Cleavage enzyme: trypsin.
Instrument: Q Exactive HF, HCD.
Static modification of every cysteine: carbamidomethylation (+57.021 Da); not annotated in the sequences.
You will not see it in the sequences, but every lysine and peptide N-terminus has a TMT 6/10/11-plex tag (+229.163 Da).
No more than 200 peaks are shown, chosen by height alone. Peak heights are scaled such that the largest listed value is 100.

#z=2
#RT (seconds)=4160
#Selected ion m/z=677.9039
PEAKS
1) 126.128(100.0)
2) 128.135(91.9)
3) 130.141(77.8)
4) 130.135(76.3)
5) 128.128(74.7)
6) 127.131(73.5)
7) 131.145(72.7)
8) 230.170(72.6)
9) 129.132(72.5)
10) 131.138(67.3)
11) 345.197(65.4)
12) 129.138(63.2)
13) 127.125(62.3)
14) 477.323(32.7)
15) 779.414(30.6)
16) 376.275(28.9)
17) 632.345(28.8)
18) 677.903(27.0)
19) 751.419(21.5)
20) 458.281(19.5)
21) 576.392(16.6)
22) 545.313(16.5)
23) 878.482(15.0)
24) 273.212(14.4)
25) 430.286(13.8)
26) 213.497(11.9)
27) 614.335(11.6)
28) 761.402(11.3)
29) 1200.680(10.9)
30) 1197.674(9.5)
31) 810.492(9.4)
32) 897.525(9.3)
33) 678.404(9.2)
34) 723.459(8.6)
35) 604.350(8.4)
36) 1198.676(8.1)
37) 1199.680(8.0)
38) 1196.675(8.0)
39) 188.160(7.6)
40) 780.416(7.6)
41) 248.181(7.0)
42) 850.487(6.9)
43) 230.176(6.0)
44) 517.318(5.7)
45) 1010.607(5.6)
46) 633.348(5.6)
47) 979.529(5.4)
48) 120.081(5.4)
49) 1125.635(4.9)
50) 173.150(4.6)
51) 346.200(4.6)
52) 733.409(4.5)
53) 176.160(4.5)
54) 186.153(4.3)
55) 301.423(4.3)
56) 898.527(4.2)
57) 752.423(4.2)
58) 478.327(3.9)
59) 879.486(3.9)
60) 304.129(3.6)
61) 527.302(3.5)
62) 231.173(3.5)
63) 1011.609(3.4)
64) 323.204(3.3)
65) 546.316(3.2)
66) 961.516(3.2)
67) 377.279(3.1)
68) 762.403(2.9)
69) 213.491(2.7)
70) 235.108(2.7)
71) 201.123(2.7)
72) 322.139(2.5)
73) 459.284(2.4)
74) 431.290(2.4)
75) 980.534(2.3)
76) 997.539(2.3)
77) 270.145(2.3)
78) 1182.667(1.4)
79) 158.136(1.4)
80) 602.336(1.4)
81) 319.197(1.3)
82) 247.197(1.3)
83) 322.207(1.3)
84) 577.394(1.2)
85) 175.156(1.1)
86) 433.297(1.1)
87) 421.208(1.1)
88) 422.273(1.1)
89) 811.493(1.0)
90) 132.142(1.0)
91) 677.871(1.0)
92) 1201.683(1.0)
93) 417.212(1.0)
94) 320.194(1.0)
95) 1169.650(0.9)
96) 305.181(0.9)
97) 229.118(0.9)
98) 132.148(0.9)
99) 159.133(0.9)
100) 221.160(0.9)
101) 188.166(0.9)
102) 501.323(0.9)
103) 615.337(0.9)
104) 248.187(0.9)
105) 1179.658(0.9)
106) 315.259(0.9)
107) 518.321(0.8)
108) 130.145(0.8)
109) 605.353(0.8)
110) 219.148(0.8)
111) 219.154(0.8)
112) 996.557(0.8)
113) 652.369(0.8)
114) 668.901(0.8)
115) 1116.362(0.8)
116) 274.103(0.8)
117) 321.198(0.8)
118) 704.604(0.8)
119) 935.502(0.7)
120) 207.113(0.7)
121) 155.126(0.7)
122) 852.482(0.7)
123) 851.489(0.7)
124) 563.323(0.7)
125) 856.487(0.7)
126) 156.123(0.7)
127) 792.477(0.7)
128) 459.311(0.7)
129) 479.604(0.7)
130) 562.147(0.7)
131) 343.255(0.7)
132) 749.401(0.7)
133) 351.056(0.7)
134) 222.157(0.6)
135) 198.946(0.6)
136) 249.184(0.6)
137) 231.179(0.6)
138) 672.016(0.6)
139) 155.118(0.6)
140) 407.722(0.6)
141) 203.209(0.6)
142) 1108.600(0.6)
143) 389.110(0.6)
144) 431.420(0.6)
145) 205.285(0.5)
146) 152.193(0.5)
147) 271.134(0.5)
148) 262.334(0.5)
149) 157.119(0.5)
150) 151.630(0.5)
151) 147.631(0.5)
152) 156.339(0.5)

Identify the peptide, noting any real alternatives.
DLSSFVTK
Estimated confidence: 0.99

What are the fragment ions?
* 376.275 = y1
* 477.323 = y2
* 576.392 = y3
* 723.459 = y4
* 810.492 = y5
* 897.525 = y6
* 1010.607 = y7
* 345.197 = b1
* 458.281 = b2
* 545.313 = b3
* 632.345 = b4
* 779.414 = b5
* 878.482 = b6
* 979.529 = b7
* 459.311 = y2-H2O
* 792.477 = y5-H2O
* 527.302 = b3-H2O
* 614.335 = b4-H2O
* 761.402 = b5-H2O
* 961.516 = b7-H2O
* 430.286 = a2
* 517.318 = a3
* 604.350 = a4
* 751.419 = a5
* 850.487 = a6
* 668.901 = prec-H2O++
* 677.903 = prec++
* 201.123 = int(LS)
* 207.113 = int(SF-CO)
* 235.108 = int(SF)
* 304.129 = int(SSF-H2O)
* 322.139 = int(SSF)
* 421.208 = int(SSFV)
* 120.081 = imm F
* 230.170 = tag ion
* 126.128 = reporter
* 127.125 = reporter
* 127.131 = reporter
* 128.128 = reporter
* 128.135 = reporter
* 129.132 = reporter
* 129.138 = reporter
* 130.135 = reporter
* 130.141 = reporter
* 130.145 = reporter
* 131.138 = reporter
* 131.145 = reporter
* 132.142 = reporter iso1
* 132.148 = reporter iso1
* 231.173 = tag ion iso1
* 346.200 = b1 iso1
* 377.279 = y1 iso1
* 431.290 = a2 iso1
* 459.284 = b2 iso1
* 478.327 = y2 iso1
* 518.321 = a3 iso1
* 546.316 = b3 iso1
* 577.394 = y3 iso1
* 605.353 = a4 iso1
* 615.337 = b4-H2O iso1
* 633.348 = b4 iso1
* 678.404 = prec++ iso1
* 752.423 = a5 iso1
* 762.403 = b5-H2O iso1
* 780.416 = b5 iso1
* 811.493 = y5 iso1
* 851.489 = a6 iso1
* 879.486 = b6 iso1
* 898.527 = y6 iso1
* 980.534 = b7 iso1
* 1011.609 = y7 iso1